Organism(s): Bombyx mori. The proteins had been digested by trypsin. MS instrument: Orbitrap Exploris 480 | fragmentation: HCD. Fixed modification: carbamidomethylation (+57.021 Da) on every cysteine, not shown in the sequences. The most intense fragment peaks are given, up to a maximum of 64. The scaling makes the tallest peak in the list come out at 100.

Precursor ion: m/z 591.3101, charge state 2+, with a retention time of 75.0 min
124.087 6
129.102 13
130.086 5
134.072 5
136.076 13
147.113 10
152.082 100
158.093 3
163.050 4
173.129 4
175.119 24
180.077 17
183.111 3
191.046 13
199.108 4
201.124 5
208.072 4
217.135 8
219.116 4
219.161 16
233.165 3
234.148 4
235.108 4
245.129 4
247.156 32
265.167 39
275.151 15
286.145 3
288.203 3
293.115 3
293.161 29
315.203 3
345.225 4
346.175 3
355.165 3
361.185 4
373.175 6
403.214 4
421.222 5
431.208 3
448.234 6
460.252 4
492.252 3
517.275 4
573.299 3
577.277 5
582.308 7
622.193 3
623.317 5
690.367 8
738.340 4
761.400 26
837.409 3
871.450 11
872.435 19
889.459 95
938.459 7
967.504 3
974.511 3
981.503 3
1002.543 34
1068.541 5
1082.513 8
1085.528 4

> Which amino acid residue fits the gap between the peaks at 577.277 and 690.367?
A residue mass of 113.084, that of leucine or isoleucine (L/I), matches the observed gap of 113.090.

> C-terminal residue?
Arginine, i.e. R.

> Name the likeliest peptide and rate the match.
(ac)-HIQALECLR - 85%; or something else - 15%

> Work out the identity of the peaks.
152.08 → a1
889.46 → y7
265.17 → a2
1002.54 → y8
293.16 → b2
761.40 → y6
175.12 → y1
872.44 → y7-NH3
180.08 → b1
275.15 → b2-H2O
871.45 → y7-H2O
690.37 → y5
582.31 → precursor-H2O++
448.23 → y3
577.28 → y4
421.22 → b3
403.21 → b3-H2O
158.09 → y1-NH3
431.21 → y3-NH3
288.20 → y2

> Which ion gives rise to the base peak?
Peak m/z 152.082 -> a1: the first residue (H), charge 1+, minus CO.

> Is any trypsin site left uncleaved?
No.

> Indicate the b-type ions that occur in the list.
b1, b2 and b3.

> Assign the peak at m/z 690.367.
m/z 690.367: y5, the last 5 residues (LECLR), charge 1+.